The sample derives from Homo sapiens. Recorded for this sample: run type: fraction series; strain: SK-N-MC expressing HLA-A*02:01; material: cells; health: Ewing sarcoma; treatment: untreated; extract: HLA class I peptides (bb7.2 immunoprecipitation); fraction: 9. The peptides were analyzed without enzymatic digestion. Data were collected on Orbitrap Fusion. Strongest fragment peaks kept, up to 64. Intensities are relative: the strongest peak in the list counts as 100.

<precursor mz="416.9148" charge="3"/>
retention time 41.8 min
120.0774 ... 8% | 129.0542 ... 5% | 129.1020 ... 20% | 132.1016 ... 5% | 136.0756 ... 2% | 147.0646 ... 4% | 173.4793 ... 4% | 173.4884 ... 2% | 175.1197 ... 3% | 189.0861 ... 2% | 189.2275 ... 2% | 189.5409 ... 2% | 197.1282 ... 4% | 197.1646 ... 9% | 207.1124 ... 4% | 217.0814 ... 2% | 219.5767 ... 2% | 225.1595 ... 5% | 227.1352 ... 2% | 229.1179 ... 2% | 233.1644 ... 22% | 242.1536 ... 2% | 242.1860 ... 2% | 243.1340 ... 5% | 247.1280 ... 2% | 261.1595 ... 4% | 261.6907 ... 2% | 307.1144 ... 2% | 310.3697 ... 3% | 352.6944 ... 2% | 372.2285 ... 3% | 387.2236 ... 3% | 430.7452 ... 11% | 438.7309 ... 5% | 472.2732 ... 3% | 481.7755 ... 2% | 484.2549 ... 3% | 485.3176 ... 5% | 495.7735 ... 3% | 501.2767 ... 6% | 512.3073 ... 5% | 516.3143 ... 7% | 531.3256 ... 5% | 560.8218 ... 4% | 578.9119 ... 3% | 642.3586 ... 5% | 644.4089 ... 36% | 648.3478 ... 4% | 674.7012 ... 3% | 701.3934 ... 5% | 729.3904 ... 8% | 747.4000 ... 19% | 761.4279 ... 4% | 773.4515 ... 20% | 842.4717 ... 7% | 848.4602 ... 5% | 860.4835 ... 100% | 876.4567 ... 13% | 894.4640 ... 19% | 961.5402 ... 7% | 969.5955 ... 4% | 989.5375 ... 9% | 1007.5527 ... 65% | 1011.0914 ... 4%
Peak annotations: 132.1016 -> y1+ +L, 516.3143 -> y4+ +RVE, 644.4089 -> y5+ +K, 773.4515 -> y6+ +E, 860.4835 -> y7+ +S, 430.7452 -> y7++, 1007.5527 -> y8+ +F, 560.8218 -> y9++ +L, 242.1860 -> b2+ +KL, 243.1340 -> y2-H2O+, 842.4717 -> y7-H2O+, 989.5375 -> y8-H2O+, 225.1595 -> b2-NH3+, 372.2285 -> b3-NH3+, 189.0861 -> int. SE-CO, 217.0814 -> int. SE, 229.1179 -> int. VE, 233.1644 -> int. LF-CO, 261.1595 -> int. LF, 501.2767 -> int. SEKR
Suggested sequence: KLFSEKRVEL
Confidence: 99%
Mods: none
Error: -1.0 ppm
Backbone bonds with an ion: 7 of 9
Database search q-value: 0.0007
Organism: Homo sapiens
Residues whose order the peaks leave open: R7-E9